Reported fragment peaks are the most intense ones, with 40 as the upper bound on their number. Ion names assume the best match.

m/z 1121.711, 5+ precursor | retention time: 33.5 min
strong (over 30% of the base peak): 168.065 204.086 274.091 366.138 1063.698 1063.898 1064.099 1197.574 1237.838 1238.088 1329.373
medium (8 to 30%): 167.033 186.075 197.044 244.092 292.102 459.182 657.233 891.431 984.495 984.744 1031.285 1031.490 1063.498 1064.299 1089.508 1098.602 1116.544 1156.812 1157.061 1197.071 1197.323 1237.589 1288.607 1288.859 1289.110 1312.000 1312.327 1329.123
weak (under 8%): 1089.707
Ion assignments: none
Potential peptides: not identified

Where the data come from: Proteins were proteolysed with trypsin. The data were collected using HCD fragmentation.